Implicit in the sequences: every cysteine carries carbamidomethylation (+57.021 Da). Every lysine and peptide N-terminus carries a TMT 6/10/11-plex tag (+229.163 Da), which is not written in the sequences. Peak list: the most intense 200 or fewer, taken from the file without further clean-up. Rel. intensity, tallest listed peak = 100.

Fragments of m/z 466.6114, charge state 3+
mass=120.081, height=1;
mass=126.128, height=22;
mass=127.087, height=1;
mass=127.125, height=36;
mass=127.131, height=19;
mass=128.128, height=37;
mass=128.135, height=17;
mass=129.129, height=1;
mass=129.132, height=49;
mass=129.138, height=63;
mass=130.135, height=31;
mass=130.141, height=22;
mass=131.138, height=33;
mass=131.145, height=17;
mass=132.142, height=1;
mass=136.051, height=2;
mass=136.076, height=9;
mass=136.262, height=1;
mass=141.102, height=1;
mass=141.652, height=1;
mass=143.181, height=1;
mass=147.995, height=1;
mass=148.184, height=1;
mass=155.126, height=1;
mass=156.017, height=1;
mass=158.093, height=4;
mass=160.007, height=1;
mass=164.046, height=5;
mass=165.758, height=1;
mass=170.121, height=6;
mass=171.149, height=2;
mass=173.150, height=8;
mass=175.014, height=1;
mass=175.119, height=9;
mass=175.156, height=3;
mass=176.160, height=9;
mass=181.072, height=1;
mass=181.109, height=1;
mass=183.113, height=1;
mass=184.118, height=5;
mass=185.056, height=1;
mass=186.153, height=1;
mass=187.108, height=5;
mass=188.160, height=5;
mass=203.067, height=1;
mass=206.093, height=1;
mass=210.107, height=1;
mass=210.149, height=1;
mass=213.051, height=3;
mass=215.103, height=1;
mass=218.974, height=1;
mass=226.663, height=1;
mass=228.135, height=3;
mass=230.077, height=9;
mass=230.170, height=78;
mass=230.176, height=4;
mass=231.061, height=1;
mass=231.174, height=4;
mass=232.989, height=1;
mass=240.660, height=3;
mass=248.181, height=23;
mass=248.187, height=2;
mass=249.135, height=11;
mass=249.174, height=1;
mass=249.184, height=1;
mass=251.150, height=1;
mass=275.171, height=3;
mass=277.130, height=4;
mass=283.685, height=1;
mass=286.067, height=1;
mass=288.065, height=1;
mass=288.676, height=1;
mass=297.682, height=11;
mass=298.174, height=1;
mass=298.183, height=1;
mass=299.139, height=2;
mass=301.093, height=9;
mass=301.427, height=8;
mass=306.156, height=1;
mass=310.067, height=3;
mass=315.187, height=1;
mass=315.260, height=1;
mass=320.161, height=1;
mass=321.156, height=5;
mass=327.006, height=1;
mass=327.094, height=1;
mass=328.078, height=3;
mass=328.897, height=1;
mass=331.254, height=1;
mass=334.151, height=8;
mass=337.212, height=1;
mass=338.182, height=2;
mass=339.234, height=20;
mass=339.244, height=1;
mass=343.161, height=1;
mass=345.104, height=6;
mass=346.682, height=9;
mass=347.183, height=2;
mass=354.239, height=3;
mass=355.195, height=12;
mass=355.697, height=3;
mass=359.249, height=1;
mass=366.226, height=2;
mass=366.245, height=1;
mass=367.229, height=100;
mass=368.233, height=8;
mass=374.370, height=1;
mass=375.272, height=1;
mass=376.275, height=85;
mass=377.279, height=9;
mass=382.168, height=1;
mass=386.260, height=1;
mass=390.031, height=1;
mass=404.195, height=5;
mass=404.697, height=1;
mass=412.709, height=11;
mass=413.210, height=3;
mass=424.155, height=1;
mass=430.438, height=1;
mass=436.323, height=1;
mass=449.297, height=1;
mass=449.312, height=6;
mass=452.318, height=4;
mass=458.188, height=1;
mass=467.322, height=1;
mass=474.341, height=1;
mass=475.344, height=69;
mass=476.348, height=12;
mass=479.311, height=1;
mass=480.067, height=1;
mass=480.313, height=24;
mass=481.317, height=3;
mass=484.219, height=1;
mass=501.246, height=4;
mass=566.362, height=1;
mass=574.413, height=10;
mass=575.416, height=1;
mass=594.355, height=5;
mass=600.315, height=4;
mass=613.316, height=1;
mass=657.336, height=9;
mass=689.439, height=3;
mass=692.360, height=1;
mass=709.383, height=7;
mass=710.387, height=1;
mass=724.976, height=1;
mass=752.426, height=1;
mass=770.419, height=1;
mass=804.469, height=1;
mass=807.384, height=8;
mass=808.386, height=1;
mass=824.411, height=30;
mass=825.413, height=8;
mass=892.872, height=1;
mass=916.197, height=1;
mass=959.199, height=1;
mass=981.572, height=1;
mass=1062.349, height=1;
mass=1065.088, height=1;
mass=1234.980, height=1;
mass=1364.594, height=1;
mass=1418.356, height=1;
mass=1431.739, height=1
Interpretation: HLNDDVVK
Conf.: almost certain
Runners-up: -
Modified residues: only the fixed ones
Theoretical neutral mass: 1396.8080 Da
Error: +3.1 ppm
Explained intensity: 79%
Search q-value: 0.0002
Organism: Mus musculus
Order not shown by the fragments: none
Fragment assignments: 126.128 reporter ion, 127.125 reporter ion, 127.131 reporter ion, 128.128 reporter ion, 128.135 reporter ion, 129.129 reporter ion, 129.132 reporter ion, 129.138 reporter ion, 130.135 reporter ion, 130.141 reporter ion, 131.138 reporter ion, 131.145 reporter ion, 132.142 reporter ion M+1, 184.118 b1 2+, 187.108 int DV-CO, 203.067 int DD-CO, 215.103 int DV, 228.135 int LN, 230.077 int ND, 230.170 whole tag, 231.061 int DD, 231.174 whole tag M+1, 240.660 b2 2+, 288.676 b3-H2O 2+, 297.682 b3 2+, 298.183 b3 2+ M+1, 339.234 a1, 343.161 int LND, 345.104 int NDD, 346.682 b4-NH3 2+, 347.183 b4-NH3 2+ M+1, 355.195 b4 2+, 355.697 b4 2+ M+1, 359.249 y1-NH3, 367.229 b1, 368.233 b1 M+1, 376.275 y1, 377.279 y1 M+1, 404.195 b5-NH3 2+, 404.697 b5-NH3 2+ M+1, 412.709 b5 2+, 413.210 b5 2+ M+1, 452.318 a2, 458.188 int LNDD, 475.344 y2, 476.348 y2 M+1, 480.313 b2, 481.317 b2 M+1, 566.362 a3, 574.413 y3, 575.416 y3 M+1, 594.355 b3, 689.439 y4, 692.360 b4-NH3, 709.383 b4, 710.387 b4 M+1, 804.469 y5, 807.384 b5-NH3, 808.386 b5-NH3 M+1, 824.411 b5, 825.413 b5 M+1

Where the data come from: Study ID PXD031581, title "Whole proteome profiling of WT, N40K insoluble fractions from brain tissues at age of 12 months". Species: Mus musculus. Sample details: run type: fraction series; material: hippocampus; time: 12 months of age; extract: RIPA-insoluble fraction (8 M urea, 2% SDS); tmt mix: wild type and N40K transgenic; fraction: 35. Protein digestion was performed with trypsin. MS/MS on Q Exactive HF, fragmentation by HCD.